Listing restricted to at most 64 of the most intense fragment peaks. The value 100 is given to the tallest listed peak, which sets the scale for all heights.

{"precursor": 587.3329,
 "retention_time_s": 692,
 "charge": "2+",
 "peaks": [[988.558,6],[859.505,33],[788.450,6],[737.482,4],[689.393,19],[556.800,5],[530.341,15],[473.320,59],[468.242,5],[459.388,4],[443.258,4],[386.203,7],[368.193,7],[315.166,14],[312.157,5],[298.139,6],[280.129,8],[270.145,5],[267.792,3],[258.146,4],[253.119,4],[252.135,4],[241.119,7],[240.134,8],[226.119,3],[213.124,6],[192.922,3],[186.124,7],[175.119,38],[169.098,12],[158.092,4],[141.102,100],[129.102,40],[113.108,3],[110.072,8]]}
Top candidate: [+57.0215]-KEAVTDGLKR (fair, 80%); alternatively K[+57.0215]EAVTDGLKR (speculative, 10%)
Localization is not certain.
Neutral mass: 1172.651 Da
Explained peaks (first sequence): y1-NH3 = 158.092, y1 = 175.119, b1 = 186.124, b2-NH3 = 298.139, b2 = 315.166, b3-H2O = 368.193, b3 = 386.203, b4-NH3 = 468.242, y4 = 473.320, y6 = 689.393, y8 = 859.505

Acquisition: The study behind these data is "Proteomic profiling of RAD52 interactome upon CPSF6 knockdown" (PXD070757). The specimen is from Homo sapiens. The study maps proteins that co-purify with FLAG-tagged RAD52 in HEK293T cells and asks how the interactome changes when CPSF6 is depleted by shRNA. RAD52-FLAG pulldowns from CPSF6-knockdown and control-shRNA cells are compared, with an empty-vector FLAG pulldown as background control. The peptides result from digestion with trypsin. The instrument in this experiment was Q Exactive; ions were fragmented by HCD.